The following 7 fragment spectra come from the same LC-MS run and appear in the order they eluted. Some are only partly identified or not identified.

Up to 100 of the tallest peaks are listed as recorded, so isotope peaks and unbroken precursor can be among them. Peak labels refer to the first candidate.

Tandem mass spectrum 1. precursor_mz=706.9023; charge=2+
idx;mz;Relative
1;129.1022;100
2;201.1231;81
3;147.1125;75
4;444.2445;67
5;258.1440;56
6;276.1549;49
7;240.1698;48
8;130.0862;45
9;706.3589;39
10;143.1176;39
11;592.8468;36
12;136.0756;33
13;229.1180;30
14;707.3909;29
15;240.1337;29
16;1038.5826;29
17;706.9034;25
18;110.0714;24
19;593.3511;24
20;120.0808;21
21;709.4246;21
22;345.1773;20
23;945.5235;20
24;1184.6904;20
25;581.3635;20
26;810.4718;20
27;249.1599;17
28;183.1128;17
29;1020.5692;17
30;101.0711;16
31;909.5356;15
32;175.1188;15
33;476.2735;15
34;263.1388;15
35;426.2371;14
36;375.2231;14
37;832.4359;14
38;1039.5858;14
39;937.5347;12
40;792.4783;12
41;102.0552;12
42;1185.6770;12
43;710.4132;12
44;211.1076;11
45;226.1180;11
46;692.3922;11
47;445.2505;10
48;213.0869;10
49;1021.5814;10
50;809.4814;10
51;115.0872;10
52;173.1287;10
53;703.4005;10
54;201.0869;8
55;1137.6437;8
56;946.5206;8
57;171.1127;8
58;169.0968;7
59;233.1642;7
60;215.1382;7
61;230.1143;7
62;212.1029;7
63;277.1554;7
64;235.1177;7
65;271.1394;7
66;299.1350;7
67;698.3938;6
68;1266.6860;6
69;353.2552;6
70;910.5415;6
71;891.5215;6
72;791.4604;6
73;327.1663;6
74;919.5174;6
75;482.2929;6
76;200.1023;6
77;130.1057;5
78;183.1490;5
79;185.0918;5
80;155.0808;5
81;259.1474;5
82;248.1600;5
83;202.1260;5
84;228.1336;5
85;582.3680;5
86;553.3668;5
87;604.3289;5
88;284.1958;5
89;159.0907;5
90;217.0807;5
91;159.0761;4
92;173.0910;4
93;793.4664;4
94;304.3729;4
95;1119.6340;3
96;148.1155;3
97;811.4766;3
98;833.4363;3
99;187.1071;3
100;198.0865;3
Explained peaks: none made
Putative peptide: no peptide assigned

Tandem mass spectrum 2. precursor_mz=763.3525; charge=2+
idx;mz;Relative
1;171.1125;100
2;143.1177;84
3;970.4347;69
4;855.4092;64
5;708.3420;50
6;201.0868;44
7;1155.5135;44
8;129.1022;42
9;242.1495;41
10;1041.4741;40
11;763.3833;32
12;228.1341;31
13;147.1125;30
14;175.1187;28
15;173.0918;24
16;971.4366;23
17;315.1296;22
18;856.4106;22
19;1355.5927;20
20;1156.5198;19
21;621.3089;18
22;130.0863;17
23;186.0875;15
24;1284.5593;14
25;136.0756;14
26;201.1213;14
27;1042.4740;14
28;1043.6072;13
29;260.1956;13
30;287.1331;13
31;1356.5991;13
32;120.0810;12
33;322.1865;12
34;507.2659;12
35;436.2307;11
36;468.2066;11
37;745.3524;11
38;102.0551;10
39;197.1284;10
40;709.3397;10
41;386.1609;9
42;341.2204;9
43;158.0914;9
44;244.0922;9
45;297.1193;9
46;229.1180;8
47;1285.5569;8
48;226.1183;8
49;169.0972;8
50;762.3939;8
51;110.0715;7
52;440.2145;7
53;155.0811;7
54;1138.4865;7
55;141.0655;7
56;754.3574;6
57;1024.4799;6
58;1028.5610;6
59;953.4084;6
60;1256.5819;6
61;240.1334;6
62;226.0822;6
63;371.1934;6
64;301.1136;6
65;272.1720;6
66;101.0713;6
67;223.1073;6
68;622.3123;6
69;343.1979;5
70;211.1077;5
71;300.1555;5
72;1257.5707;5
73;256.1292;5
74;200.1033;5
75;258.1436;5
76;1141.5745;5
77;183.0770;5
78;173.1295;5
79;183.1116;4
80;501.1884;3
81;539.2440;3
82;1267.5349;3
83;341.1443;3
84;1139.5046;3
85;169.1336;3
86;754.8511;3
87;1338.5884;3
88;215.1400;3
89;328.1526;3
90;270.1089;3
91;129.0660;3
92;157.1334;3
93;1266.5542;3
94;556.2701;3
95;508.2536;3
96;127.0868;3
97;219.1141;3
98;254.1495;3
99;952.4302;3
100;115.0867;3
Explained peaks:
ion	m/z
imm E	102.0551
imm F	120.0810
y1-NH3+	158.0914
y1+	175.1187
b2+	228.1341
internal GAD	244.0922
y2+	322.1865
internal IAEG	371.1934
y3+	436.2307
y4+	507.2659
b6+	556.2701
y5+	621.3089
y5+ isotope	622.3123
y6+	708.3420
y6+ isotope	709.3397
y7+	855.4092
y7+ isotope	856.4106
y8-H2O+	952.4302
y8-NH3+	953.4084
y8+	970.4347
y8+ isotope	971.4366
y9+	1041.4741
y9+ isotope	1042.4740
Putative peptide: [Carbamyl]-AIAEGADFSNANFR (confidence 70%) or none of these (confidence 30%)

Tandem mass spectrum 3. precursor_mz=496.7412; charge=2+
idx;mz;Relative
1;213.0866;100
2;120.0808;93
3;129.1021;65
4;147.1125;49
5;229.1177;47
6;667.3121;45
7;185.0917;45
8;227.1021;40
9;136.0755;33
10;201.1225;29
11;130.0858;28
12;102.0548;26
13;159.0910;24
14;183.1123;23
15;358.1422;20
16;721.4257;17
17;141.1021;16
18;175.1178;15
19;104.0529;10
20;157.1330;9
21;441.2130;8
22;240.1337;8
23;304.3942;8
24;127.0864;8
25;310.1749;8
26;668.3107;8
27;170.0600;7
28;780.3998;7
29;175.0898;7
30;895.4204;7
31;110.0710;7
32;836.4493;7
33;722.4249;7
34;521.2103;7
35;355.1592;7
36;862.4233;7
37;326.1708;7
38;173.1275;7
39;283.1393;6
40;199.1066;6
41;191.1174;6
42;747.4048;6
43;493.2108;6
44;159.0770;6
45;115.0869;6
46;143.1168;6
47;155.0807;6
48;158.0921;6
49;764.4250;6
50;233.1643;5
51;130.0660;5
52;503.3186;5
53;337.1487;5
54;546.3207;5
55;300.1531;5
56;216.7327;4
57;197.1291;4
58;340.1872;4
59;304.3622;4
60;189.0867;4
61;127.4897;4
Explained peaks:
ion	m/z
imm E	102.0548
imm M	104.0529
y1-H2O+	129.1021
y1-NH3+	130.0858
imm Y	136.0755
y1+	147.1125
a2+	185.0917
b2+	213.0866
y2+	310.1749
b3+	326.1708
internal IPE	340.1872
internal PEM	358.1422
y3+	441.2130
y5+	667.3121
y5+ isotope	668.3107
y6+	780.3998
y7+	895.4204
Putative peptide: PDIPEMYK (confidence 99%)
Share of listed intensity explained: 48%

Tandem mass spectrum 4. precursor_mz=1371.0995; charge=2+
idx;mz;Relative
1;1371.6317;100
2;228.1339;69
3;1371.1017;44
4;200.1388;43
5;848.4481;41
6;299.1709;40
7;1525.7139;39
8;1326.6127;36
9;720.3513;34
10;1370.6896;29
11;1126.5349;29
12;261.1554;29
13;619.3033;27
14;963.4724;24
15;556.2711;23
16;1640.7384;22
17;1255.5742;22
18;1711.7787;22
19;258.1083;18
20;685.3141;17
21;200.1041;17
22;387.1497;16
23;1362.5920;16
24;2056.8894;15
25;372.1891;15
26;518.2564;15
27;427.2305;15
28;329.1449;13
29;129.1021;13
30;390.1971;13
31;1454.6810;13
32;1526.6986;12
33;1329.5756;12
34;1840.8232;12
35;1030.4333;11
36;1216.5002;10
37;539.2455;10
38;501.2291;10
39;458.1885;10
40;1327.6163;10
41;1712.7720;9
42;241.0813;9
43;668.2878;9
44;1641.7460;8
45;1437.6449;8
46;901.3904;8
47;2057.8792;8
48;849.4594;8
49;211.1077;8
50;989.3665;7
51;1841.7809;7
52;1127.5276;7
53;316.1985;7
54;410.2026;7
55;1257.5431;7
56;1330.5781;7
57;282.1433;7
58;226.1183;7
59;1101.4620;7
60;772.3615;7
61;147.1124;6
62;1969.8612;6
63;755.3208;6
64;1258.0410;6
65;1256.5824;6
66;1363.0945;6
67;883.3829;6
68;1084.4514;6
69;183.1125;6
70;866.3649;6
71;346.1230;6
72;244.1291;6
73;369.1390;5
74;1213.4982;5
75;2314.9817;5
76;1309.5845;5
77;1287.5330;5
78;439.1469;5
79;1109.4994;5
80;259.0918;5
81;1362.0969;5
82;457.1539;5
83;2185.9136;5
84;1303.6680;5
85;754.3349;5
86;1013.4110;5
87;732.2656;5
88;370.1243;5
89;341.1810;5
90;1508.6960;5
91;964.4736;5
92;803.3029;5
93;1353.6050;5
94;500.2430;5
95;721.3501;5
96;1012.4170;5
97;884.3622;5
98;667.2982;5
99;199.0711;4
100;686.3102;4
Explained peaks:
ion	m/z
y1-H2O+	129.1021
y1+	147.1124
internal AQ	200.1041
a2+	200.1388
b2-NH3+	211.1077
b2+	228.1339
internal EE-H2O	241.0813
y2-NH3+	244.1291
internal QE	258.1083
internal EE	259.0918
y2+	261.1554
b3-NH3+	282.1433
b3+	299.1709
internal AQE	329.1449
internal EES	346.1230
internal QEE-H2O	369.1390
y3-H2O+	372.1891
internal QEE	387.1497
y3+	390.1971
b4-NH3+	410.2026
b4+	427.2305
internal AQEE	458.1885
y4-H2O+	500.2430
y4-NH3+	501.2291
y4+	518.2564
b5-NH3+	539.2455
b5+	556.2711
y5+	619.3033
b6-H2O+	667.2982
b6-NH3+	668.2878
b6+	685.3141
b7-H2O+	754.3349
b7-NH3+	755.3208
b8-H2O+	883.3829
b8-NH3+	884.3622
b8+	901.3904
b9-H2O+	1012.4170
b9-NH3+	1013.4110
b9+	1030.4333
b10-NH3+	1084.4514
b10+	1101.4620
y21-NH3++	1213.4982
b11+	1216.5002
y22++	1257.5431
y22++ isotope	1258.0410
prec-H2O++	1362.0969
prec-NH3++	1362.5920
prec-NH3++ isotope	1363.0945
prec++	1371.1017
y13-NH3+	1508.6960
y13+	1525.7139
y14+	1640.7384
y14+ isotope	1641.7460
y15+	1711.7787
y15+ isotope	1712.7720
y16+	1840.8232
y17+	1969.8612
y18+	2056.8894
y18+ isotope	2057.8792
y19+	2185.9136
y20+	2314.9817
Putative peptide: NLAQEESEEADSQAEYD[Methyl]KATQENK (confidence 40%) or NLAQEESEEADSQAE[Methyl]YDKATQENK (confidence 25%) or NLAQEESEEADSQAEYDK[Methyl]ATQENK (confidence 20%) or none of these (confidence 15%)
Same sequence; the site is what is uncertain.

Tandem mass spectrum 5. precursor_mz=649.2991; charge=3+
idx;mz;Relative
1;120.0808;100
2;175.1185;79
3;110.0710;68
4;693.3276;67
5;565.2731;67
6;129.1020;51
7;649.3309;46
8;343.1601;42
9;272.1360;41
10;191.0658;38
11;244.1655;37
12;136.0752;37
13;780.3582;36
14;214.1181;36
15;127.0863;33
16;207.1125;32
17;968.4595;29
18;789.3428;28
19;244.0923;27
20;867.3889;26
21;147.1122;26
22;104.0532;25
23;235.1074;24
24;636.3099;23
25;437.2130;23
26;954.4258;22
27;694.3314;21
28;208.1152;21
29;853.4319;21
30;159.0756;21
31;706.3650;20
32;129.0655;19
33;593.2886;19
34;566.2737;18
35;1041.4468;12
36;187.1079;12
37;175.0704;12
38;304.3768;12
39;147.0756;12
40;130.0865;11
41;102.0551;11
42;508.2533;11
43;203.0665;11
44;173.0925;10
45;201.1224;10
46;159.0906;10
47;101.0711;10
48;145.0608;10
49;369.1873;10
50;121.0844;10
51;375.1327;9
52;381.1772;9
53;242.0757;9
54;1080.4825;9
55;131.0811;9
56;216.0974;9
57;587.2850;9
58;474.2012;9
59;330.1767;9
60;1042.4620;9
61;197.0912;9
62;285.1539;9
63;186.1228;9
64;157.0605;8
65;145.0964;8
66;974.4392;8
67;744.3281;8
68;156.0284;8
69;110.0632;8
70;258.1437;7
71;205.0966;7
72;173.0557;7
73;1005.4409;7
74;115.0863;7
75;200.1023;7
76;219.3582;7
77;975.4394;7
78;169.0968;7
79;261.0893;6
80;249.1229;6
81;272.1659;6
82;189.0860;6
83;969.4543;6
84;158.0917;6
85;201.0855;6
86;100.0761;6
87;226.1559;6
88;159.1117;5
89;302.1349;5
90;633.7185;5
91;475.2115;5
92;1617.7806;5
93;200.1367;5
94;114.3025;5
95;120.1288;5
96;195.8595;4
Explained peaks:
ion	m/z
internal GA-CO	101.0711
imm E	102.0551
imm M	104.0532
imm F	120.0808
imm F isotope	121.0844
internal GA	129.0655
internal SG	145.0608
internal SS-CO	147.0756
internal SS-H2O	157.0605
y1-NH3+	158.0917
internal VS-CO	159.1117
internal VS-H2O	169.0968
internal SS	175.0704
y1+	175.1185
a2+	186.1228
internal VS	187.1079
b2-NH3+	197.0912
internal AGA	200.1023
internal LS	201.1224
internal SD	203.0665
b2+	214.1181
internal SGA	216.0974
internal NE	244.0923
y2-H2O+	272.1360
internal SDV	302.1349
b3+	343.1601
y3+	437.2130
y4+	508.2533
y5+	565.2731
y5+ isotope	566.2737
y6+	636.3099
y7+	693.3276
y7+ isotope	694.3314
y8+	780.3582
y9+	867.3889
y10+	954.4258
y11+	1041.4468
Putative peptide: VNEM[Oxidation]LSDVSSSSGAGAFDR via the M+1 peak (confidence 90%)
Share of listed intensity explained: 50%

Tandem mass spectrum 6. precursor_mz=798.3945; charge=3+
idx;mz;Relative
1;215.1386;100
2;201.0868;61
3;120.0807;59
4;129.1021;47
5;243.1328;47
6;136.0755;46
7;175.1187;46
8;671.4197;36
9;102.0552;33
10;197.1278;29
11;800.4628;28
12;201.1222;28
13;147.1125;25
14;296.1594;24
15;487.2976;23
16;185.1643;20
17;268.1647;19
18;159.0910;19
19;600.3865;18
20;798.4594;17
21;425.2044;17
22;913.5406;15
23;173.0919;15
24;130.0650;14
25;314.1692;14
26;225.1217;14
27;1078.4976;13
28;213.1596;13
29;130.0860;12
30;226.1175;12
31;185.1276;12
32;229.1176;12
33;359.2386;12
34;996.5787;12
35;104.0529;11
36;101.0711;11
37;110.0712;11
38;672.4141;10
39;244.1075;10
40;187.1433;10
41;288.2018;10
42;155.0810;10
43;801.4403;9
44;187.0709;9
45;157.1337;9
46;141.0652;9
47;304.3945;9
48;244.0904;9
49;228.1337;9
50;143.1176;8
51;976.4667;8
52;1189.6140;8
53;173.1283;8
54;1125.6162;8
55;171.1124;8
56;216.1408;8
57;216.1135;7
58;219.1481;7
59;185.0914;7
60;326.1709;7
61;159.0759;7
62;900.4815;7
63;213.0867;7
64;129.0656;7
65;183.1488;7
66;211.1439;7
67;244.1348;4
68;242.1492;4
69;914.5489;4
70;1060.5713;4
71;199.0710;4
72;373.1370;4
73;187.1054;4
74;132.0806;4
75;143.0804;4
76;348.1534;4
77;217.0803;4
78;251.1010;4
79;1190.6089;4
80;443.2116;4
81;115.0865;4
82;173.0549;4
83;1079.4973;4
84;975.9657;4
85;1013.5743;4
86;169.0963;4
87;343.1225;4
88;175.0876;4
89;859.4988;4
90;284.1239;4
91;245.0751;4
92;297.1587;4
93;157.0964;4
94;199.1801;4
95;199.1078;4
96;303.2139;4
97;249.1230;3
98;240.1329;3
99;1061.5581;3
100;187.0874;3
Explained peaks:
ion	m/z
imm Q	101.0711
a1+	102.0552
imm M	104.0529
imm F	120.0807
internal LA-CO	157.1337
internal AE-CO	173.0919
y1+	175.1187
internal LA	185.1276
internal AE	201.0868
a2+	215.1386
a2+ isotope	216.1408
b2-H2O+	225.1217
internal IQ	242.1492
b2+	243.1328
b2+ isotope	244.1348
y2+	288.2018
b3-H2O+	296.1594
b3+	314.1692
internal AEF	348.1534
y3+	359.2386
b4-H2O+	425.2044
b4+	443.2116
y4+	487.2976
y5+	600.3865
y6+	671.4197
y7+	800.4628
y8+	913.5406
y8+ isotope	914.5489
y16++	975.9657
y16++ isotope	976.4667
y9-CH4SO+	996.5787
y9+	1060.5713
y10-CH4SO+	1125.6162
y10+	1189.6140
y10+ isotope	1190.6089
Putative peptide: ELAEFNAEEK[Carbamyl]EM[Oxidation]LEAIQALR (confidence 75%) or none of these (confidence 25%)

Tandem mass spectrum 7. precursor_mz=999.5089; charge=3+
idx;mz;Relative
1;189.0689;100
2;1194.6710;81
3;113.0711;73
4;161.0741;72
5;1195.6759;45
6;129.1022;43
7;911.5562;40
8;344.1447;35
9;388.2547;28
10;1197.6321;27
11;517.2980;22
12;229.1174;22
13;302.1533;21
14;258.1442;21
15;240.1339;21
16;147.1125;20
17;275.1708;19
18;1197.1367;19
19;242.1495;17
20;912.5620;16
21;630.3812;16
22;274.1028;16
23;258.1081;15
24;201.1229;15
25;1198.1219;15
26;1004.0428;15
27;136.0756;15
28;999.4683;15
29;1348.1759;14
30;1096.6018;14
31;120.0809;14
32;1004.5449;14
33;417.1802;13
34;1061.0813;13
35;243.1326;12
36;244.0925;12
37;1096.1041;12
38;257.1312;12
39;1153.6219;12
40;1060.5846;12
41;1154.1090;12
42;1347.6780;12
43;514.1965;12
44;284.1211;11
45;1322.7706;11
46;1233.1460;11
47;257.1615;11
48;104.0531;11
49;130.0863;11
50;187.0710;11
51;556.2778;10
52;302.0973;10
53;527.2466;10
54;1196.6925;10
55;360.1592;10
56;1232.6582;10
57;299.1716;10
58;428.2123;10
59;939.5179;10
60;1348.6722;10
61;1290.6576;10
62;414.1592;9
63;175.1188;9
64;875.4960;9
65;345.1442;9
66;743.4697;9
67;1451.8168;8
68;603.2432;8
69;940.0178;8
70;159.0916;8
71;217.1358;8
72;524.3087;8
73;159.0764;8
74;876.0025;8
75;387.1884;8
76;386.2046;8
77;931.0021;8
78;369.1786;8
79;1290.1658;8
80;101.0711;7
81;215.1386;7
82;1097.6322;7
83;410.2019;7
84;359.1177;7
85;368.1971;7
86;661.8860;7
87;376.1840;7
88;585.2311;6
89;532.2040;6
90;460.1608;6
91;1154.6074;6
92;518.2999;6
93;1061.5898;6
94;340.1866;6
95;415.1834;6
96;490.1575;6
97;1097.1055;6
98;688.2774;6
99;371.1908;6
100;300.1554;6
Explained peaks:
ion	m/z
imm Q	101.0711
imm M	104.0531
y1-H2O+	129.1022
y1-NH3+	130.0863
y1+	147.1125
internal AS	159.0764
a2+	161.0741
internal DA	187.0710
b2+	189.0689
internal LD-CO	201.1229
internal LE-CO	215.1386
internal LD	229.1174
internal LQ	242.1495
internal LE	243.1326
y2-H2O+	257.1615
internal EQ	258.1081
y2-NH3+	258.1442
internal DAS	274.1028
y2+	275.1708
internal QGL	299.1716
internal DAL	300.1554
internal DDA	302.0973
b3+	302.1533
internal LDD	344.1447
internal MLD	360.1592
internal LEQ	371.1908
internal QEK	386.2046
internal SDAL	387.1884
y3+	388.2547
internal LDDA	415.1834
b4+	417.1802
internal LEQG	428.2123
b5-H2O+	514.1965
y4+	517.2980
y4+ isotope	518.2999
internal PALLE	524.3087
b5+	532.2040
b6-H2O+	585.2311
b6+	603.2432
y5+	630.3812
y12++	661.8860
y6+	743.4697
y16++	875.4960
y16++ isotope	876.0025
y8+	911.5562
y8+ isotope	912.5620
y17-NH3++	931.0021
y17++	939.5179
y17++ isotope	940.0178
y18++	1004.0428
y18++ isotope	1004.5449
y19++	1060.5846
y19++ isotope	1061.0813
y19++ 2nd isotope	1061.5898
y20++	1096.1041
y20++ isotope	1096.6018
y20++ 2nd isotope	1097.1055
y10+	1097.6322
y21++	1153.6219
y11+	1194.6710
y11+ isotope	1195.6759
y22++	1197.1367
y22++ isotope	1197.6321
y23++	1232.6582
y24++	1290.1658
y24++ isotope	1290.6576
y12+	1322.7706
y25++	1347.6780
y25++ isotope	1348.1759
y25++ 2nd isotope	1348.6722
y13+	1451.8168
Putative peptide: GMLDDASDALEQGLQEKPGEPALLELQK via the M+1 peak (confidence 99%)
Share of listed intensity explained: 77%

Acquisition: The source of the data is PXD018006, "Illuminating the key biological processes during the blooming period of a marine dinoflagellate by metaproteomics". The sample was taken from Prorocentrum donghaiense. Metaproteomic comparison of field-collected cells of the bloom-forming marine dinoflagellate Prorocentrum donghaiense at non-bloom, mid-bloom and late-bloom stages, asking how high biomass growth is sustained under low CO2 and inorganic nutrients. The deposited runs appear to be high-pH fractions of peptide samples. Recorded for this sample: material: cells (field phytoplankton); setting: coastal sea, dinoflagellate bloom area; extract: tryptic peptides, high-pH reversed-phase fraction. Proteolysis was carried out with trypsin. Mass spectrometer: Q Exactive HF. Fragmentation method: HCD.